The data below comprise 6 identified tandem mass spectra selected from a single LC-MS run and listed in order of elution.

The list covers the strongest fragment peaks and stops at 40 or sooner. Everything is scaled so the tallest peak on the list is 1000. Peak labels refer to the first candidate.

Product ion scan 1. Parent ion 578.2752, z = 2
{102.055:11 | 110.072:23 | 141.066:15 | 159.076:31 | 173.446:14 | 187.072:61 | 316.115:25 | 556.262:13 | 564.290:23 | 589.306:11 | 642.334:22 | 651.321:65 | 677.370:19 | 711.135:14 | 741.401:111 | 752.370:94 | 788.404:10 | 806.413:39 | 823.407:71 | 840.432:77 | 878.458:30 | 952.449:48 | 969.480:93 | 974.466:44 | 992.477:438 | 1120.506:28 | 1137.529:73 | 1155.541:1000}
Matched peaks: y7 = 840.432, y8 = 969.480, b2 = 187.072, b3 = 316.115, b9 = 974.466, y4-NH3 = 564.290, y5-NH3 = 651.321, y6-NH3 = 752.370, y7-NH3 = 823.407, y8-NH3 = 952.449, a2 = 159.076, precursor = 1155.541, Imm-E = 102.055
What it could be:
- GEEATSSRRY: 0.90
Formula: C46H74N16O19
Error: +3.7 ppm
Explained intensity: 66%
Backbone bonds with an ion: 3 of 9
Precursor neutral mass: 1154.536 Da

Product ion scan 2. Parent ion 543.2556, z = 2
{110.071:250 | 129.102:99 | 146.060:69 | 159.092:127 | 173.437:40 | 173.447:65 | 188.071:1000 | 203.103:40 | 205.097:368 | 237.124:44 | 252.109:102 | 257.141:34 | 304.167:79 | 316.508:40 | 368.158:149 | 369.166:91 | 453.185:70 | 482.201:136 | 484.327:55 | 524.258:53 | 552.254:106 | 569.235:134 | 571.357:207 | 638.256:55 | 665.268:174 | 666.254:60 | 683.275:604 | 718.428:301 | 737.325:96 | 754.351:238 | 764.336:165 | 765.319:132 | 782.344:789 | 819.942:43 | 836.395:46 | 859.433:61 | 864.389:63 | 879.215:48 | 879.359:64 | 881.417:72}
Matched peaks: y1 = 205.097, y2 = 304.167, b3 = 368.158, b4 = 482.201, b5 = 569.235, b6 = 683.275, b7 = 782.344, b8 = 881.417, b6-H2O = 665.268, b6-NH3 = 666.254, b7-H2O = 764.336, b7-NH3 = 765.319, b8-NH3 = 864.389, a2 = 203.103, a7 = 754.351, internal HN = 252.109, internal HNSN = 453.185, Imm-H = 110.071, Imm-W = 159.092
What it could be:
- TEHNSNVVW: 0.99
Formula: C47H68N14O16
Error: +2.6 ppm
Explained intensity: 59%
Backbone bonds with an ion: 6 of 8
Precursor neutral mass: 1084.497 Da

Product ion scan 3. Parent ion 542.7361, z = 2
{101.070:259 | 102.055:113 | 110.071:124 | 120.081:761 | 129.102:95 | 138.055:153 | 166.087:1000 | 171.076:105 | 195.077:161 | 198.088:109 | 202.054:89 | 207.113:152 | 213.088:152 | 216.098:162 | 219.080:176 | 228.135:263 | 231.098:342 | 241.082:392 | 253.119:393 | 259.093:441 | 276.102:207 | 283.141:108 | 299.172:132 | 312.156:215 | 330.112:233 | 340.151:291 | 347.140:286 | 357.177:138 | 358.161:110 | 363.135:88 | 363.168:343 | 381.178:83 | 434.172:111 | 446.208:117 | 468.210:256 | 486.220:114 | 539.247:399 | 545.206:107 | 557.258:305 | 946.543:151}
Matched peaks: y1 = 166.087, y2 = 253.119, y3 = 381.178, b2 = 259.093, b3 = 358.161, b4 = 486.220, b5 = 557.258, y3-H2O = 363.168, b2-H2O = 241.082, b3-H2O = 340.151, b4-H2O = 468.210, b5-H2O = 539.247, a1 = 102.055, a2 = 231.098, internal QS-H2O = 198.088, internal QS = 216.098, internal AM[+15.9949] = 219.080, internal VQ = 228.135, internal M[+15.9949]Q = 276.102, internal VQA = 299.172, internal QAM[+15.9949] = 347.140, internal EVQ = 357.177, internal M[+15.9949]QS = 363.135, internal AM[+15.9949]QS = 434.172, internal VQAM[+15.9949] = 446.208, Imm-F = 120.081
What it could be:
- EEVQAM[+15.9949]QSF: 0.99
Formula: C45H69N11O18S
Error: +3.1 ppm
Explained intensity: 77%
Backbone bonds with an ion: 7 of 8
Precursor neutral mass: 1083.458 Da

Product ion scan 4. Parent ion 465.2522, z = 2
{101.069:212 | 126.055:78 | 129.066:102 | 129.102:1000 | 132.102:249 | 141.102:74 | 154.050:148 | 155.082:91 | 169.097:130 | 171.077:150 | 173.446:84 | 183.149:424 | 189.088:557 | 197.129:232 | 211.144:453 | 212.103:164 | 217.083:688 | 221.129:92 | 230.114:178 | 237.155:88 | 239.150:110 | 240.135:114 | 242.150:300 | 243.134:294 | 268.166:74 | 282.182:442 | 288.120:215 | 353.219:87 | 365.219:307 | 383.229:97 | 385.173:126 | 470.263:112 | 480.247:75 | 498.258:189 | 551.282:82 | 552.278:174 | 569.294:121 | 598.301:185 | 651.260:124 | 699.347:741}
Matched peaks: y1 = 132.102, b2 = 217.083, b3 = 288.120, b4 = 385.173, b5 = 498.258, b6 = 569.294, y2-H2O = 242.150, y2-NH3 = 243.134, b5-H2O = 480.247, b6-H2O = 551.282, a2 = 189.088, a5 = 470.263, internal APL = 282.182, internal APLA = 353.219, internal PLAT = 383.229
What it could be:
- SEAPLATQI: 0.99
Formula: C40H68N10O15
Error: +3.5 ppm
Explained intensity: 40%
Backbone bonds with an ion: 6 of 8
Precursor neutral mass: 928.490 Da

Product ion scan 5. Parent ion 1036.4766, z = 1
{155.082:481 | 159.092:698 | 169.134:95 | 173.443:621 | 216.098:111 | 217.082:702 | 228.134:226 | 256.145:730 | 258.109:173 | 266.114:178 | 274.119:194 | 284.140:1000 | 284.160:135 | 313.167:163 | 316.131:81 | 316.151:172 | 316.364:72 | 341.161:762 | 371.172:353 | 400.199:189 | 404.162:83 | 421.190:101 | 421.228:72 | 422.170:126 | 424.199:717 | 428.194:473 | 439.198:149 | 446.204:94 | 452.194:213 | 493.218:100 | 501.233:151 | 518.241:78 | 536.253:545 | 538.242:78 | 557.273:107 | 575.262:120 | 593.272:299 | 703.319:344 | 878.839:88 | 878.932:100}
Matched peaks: y3 = 439.198, y4 = 536.253, y5 = 593.272, b2 = 217.082, b3 = 316.151, b5 = 501.233, y3-H2O = 421.190, y4-H2O = 518.241, y5-H2O = 575.262, y6-H2O = 703.319, internal GPW = 341.161, internal PWS = 371.172, internal GPWS = 428.194, Imm-W = 159.092
What it could be:
- SEVQGPWSF: 0.99
Formula: C48H65N11O15
Error: +3.1 ppm
Explained intensity: 44%
Backbone bonds with an ion: 5 of 8
Precursor neutral mass: 1035.469 Da

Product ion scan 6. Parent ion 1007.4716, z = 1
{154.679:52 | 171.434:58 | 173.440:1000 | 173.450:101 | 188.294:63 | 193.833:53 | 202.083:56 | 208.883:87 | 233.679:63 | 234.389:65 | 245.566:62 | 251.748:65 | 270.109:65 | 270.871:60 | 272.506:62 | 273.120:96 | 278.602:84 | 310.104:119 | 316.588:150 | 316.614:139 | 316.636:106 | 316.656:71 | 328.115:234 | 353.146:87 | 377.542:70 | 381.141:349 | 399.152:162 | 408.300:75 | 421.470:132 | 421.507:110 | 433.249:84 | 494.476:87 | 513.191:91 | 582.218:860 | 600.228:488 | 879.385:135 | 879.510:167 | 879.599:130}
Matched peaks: b3 = 328.115, b4 = 399.152, b5 = 513.191, b6 = 600.228, b4-H2O = 381.141, b6-H2O = 582.218, internal SAN = 273.120
What it could be:
- [-17.0265]-QESANSILY: 0.99
Formula: C44H66N10O17
Error: +3.6 ppm
Explained intensity: 38%
Backbone bonds with an ion: 4 of 8
Precursor neutral mass: 1006.464 Da

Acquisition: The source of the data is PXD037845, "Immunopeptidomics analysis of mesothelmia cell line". Source species: Homo sapiens. Sample preparation did not include digestion with a protease. The measurements were made on Orbitrap Fusion.